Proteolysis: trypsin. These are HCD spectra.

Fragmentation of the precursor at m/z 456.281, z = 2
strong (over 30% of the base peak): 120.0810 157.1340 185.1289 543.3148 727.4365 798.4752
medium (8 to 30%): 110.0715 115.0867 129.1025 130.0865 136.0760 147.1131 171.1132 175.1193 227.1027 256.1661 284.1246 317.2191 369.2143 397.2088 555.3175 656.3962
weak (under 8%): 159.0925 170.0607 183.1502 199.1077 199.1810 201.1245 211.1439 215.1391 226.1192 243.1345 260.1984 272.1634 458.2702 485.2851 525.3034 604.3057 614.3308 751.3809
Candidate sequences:
1. LAALPEGLK	confident
Chemical formula: C42H74N10O12
Calculated monoisotopic mass: 910.5488 Da
Bond coverage: 7 of 8
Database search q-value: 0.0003
What each peak is:
  543.3148 y5
  157.1340 a2
  185.1289 b2
  727.4365 y7
  798.4752 y8
  317.2191 y3
  129.1025 y1-H2O
  256.1661 b3
  397.2088 LPEG internal
  656.3962 y6
  147.1131 y1
  284.1246 PEG internal
  130.0865 y1-NH3
  227.1027 PE internal
  171.1132 GL internal
  211.1439 LP internal
  199.1077 PE-CO internal
  525.3034 y5-H2O
  272.1634 y5++
  183.1502 LP-CO internal
  260.1984 y2